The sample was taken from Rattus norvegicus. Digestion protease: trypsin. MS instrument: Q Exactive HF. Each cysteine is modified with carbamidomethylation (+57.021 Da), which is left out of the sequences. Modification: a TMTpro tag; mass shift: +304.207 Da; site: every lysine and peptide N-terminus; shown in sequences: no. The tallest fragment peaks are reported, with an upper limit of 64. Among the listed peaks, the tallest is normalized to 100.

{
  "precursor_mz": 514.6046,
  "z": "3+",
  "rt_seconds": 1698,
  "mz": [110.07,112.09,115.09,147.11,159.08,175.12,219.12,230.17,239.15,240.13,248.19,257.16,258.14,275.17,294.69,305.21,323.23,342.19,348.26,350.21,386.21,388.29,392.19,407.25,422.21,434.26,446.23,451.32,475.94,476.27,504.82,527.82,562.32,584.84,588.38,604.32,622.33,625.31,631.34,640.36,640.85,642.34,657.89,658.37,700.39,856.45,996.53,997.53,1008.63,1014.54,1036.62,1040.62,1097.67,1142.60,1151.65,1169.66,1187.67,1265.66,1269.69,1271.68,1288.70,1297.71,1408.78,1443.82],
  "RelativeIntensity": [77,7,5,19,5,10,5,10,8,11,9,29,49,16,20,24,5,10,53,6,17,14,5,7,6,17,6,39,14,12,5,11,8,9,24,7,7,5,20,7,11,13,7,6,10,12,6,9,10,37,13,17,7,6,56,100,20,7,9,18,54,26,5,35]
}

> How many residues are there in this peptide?
7 residues.

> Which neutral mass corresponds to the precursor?
Neutral mass = 3 × (m/z − 1.00728) = 1540.792 Da.

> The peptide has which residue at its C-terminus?
K (lysine).

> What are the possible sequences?
EQS(ph)PQHK 99%

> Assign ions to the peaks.
* 451.32 = y1 +K
* 588.38 = y2 +H
* 294.69 = y2 2+
* 407.25 = y4 2+ +PQ
* 434.26 = b1 +E
* 562.32 = b2 +Q
* 350.21 = y3-NH3 2+
* 631.34 = b3-H3PO4
* 856.45 = b5-H3PO4
* 110.07 = imm(H)
* 305.21 = cleaved tag